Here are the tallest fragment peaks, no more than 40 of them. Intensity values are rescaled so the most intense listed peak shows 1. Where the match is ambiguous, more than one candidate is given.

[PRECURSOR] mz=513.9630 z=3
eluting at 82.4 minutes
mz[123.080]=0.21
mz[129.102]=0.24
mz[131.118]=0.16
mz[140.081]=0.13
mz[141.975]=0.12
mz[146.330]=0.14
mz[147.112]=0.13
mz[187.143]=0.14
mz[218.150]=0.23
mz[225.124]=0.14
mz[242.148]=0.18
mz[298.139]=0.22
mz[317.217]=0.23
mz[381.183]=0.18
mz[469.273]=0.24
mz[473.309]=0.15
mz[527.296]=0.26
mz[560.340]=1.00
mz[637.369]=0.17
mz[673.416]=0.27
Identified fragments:
mz,ion
129.10,y1-H2O
147.11,y1
218.15,y2
225.12,b2-NH3
242.15,b2
298.14,int PAE
317.22,y3
469.27,b5
473.31,y5
527.30,y11-H2O²⁺
560.34,y6
637.37,b7
673.42,y7
Rank 1: LQGAVPAETISGVVAK
Estimated probability: 99%
Explained intensity: 76%
Bond coverage: 9 of 15
From protein: TOG domain-containing protein (CHLRE_14g633750v5, A0A2K3CZ10)
Protein's organism: Chlamydomonas reinhardtii
Order taken from the database: L1-Q2, G3-V5, P6-A7, E8-T9, G12-V13

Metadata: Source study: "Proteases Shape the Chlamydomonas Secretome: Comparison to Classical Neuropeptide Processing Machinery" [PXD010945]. The sample derives from Chlamydomonas reinhardtii. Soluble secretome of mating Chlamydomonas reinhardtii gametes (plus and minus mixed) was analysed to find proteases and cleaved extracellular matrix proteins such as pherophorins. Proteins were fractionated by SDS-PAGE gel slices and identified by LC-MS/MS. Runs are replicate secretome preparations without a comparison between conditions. Sample details: material: soluble secretome of mating gametes; extract: SDS-PAGE gel slice, tryptic digest. Protease used: trypsin. The mass spectrometer was Orbitrap Fusion.